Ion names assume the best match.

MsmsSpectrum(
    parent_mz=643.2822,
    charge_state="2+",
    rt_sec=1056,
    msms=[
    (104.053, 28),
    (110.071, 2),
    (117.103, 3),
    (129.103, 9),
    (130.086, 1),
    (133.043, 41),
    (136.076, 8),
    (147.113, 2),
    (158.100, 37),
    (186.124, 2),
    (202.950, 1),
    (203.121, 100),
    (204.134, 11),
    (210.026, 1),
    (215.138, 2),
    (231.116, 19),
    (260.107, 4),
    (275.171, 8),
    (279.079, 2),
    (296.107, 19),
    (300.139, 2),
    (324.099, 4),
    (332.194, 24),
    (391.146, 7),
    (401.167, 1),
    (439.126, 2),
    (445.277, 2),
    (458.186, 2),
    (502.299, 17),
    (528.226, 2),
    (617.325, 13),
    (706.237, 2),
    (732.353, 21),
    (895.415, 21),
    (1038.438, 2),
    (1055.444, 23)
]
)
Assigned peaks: y1 (147.11); y2 (204.13); y3 (275.17); y4 (332.19); y5 (445.28); y6 (502.30); y7 (617.33); y8 (732.35); y9 (895.42); y10 (1055.44); y10(2+) (528.23); b2 (231.12); b3 (391.15); y1-18 (129.10); y1-17 (130.09); y2-18 (186.12); a2 (203.12); internal VC(+57.02) (260.11); internal C(+57.02)Y-28 (296.11); internal C(+57.02)Y (324.10); internal DDGL (401.17); internal C(+57.02)YD (439.13); M immonium (104.05); C(cam) immonium (133.04); Y immonium (136.08)
Call: MVC(+57.02)YDDGLGAGK
Match confidence: 99%
PTMs: carbamidomethylation on C3
Formula: C53H84N14O19S2
Intensity explained: 88%
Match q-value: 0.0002
Protein match: Integrin beta-1-binding protein 1 (ITGB1BP1, O14713)
Residues the ladder does not order: M1-V2

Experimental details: The sample comes from Homo sapiens. Sample details: strain: HEK293T; material: cell lysate; genotype: transient expression of GFP-TLNRD1; treatment: GFP-TLNRD1 bait; medium: DMEM with 10% fetal bovine serum; extract: GFP-Trap pulldown. Protein cleavage by trypsin. The measurements used Orbitrap Fusion Lumos as the mass spectrometer and HCD for fragmentation.